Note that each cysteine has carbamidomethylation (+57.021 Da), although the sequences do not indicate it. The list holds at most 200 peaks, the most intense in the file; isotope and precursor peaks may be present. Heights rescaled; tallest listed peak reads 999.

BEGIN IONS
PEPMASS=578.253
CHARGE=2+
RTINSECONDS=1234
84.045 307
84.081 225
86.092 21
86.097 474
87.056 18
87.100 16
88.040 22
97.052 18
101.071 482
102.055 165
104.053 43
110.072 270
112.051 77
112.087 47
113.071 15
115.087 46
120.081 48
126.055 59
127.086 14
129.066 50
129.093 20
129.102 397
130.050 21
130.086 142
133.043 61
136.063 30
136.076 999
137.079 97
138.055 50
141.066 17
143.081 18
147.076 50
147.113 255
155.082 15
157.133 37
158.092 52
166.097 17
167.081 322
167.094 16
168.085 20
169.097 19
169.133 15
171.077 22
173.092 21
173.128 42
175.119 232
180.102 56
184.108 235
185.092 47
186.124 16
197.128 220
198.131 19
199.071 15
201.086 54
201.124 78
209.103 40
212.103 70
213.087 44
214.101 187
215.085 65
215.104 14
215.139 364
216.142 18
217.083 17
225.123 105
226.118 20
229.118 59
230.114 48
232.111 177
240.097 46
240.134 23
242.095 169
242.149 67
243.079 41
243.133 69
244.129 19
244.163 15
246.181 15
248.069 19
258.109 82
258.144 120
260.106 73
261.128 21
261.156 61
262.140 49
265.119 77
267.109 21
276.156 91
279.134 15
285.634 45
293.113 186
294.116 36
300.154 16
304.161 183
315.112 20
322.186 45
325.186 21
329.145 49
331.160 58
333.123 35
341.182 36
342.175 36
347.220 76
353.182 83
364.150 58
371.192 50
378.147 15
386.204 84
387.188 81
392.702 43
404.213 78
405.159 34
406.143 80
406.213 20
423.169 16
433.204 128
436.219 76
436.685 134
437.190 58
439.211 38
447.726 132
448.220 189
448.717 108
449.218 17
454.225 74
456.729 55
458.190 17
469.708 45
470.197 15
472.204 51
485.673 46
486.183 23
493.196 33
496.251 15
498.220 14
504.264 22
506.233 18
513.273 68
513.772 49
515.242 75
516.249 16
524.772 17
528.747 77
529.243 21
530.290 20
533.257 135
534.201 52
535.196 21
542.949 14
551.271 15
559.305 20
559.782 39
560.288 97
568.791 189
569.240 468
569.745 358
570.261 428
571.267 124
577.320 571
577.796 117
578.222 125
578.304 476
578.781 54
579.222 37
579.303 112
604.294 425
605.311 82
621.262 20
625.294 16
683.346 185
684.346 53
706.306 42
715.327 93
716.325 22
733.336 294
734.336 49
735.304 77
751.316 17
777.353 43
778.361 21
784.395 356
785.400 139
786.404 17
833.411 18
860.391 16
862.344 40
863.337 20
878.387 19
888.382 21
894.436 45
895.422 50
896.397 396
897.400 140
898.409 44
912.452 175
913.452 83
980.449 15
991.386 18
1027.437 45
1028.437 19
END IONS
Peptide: QMYEAEQEK [high]
Elemental formula: C48H74N12O19S
Monoisotopic mass: 1154.4914 Da
Backbone bonds with an ion: 8 of 8
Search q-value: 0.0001
Protein match: Radial spokehead-like protein (GL50803_008426, A8B659)
Location: 808-816
What each peak is: y(1) at 147.113, y(2) at 276.156, y(3) at 404.213, y(4) at 533.257, y(5) at 604.294, y(6) at 733.336, y(7) at 896.397, y(8) at 1027.437, b(2) at 260.106, b(3) at 423.169, y(1)-H2O at 129.102, y(1)-NH3 at 130.086, y(2)-H2O at 258.144, y(3)-H2O at 386.204, y(3)-NH3 at 387.188, y(4)-H2O at 515.242, y(6)-H2O at 715.327, y(7)-H2O at 878.387, b(2)-H2O at 242.095, b(2)-NH3 at 243.079, b(3)-H2O at 405.159, b(3)-NH3 at 406.143, b(4)-H2O at 534.201, b(7)-H2O at 862.344, b(8)-H2O at 991.386, a(1) at 101.071, a(2) at 232.111, int(AEQ) at 329.145, int(YEA) at 364.150, int(EAEQ) at 458.190, int(YEAE) at 493.196, immonium E-H2O at 84.045, immonium K-NH3 at 84.081, immonium E at 102.055, immonium M at 104.053, immonium Y at 136.076, immonium Y M+1 at 137.079, y(4)-H2O M+1 at 516.249, y(6)-H2O M+1 at 716.325, y(6) M+1 at 734.336, y(7) M+1 at 897.400, y(7) M+2 at 898.409, y(8) M+1 at 1028.437
Probably mixed in: ELQTLHEER/2 at m/z 577.79, with y(1) at 175.119, b(2) at 243.133, y(2) at 304.161, b(3) at 371.192, y(3) at 433.204, y(4) at 570.261, y(5) at 683.346, y(6) at 784.395, y(7) at 912.452

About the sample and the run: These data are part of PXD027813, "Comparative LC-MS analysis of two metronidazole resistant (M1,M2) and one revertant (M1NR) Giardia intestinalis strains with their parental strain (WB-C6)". The specimen is from Giardia lamblia ATCC 50803. Proteins were digested with trypsin. Fragmentation was carried out by HCD, with Q Exactive Plus as the instrument.